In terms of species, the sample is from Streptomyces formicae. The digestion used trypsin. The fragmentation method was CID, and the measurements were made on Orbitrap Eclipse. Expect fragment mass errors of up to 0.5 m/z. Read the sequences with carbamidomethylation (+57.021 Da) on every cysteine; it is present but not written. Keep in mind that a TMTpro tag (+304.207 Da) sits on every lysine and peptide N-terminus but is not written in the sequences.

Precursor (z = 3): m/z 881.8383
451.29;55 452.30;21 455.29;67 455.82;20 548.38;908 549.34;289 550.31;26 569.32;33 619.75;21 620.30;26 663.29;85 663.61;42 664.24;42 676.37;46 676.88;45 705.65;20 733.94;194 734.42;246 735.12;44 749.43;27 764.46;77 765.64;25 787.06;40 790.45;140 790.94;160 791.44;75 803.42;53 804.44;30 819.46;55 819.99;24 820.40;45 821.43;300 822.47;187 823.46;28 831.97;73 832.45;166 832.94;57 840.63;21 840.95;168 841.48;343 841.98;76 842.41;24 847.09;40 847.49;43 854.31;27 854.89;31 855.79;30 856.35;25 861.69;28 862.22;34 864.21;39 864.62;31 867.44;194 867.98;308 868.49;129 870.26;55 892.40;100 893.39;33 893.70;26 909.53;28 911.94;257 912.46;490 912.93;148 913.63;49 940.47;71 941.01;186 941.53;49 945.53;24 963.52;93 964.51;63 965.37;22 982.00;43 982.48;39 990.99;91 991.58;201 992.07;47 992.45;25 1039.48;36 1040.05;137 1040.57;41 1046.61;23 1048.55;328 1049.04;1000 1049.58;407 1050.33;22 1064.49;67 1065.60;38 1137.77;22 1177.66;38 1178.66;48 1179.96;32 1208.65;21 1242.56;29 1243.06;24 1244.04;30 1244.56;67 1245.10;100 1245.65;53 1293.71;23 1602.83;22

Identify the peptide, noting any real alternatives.
GKDEVTLDLTAAGTDPK
Reliability: firm, 99%

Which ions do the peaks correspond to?
m/z 451.29: y1
m/z 452.30: y1 isotope
m/z 548.38: y2
m/z 549.34: y2 isotope
m/z 663.29: y3
m/z 733.94: b8^2+
m/z 764.46: y4
m/z 765.64: y4 isotope
m/z 790.94: b9^2+
m/z 821.43: y5
m/z 822.47: y5 isotope
m/z 832.45: b10-NH3^2+ or b10-H2O^2+
m/z 841.48: b10^2+
m/z 867.44: b11-H2O^2+
m/z 867.98: y14^2+
m/z 892.40: y6
m/z 893.39: y6 isotope
m/z 909.53: b3
m/z 912.46: b12^2+
m/z 941.01: b13^2+
m/z 945.53: y7-H2O
m/z 963.52: y7
m/z 964.51: y7 isotope
m/z 990.99: b14^2+
m/z 1040.05: b15-NH3^2+ or b15-H2O^2+
m/z 1049.04: b15^2+
m/z 1064.49: y8
m/z 1065.60: y8 isotope
m/z 1137.77: b5
m/z 1177.66: y9

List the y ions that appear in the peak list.
y1, y2, y3, y4, y5, y6, y7, y8, y9 and y14.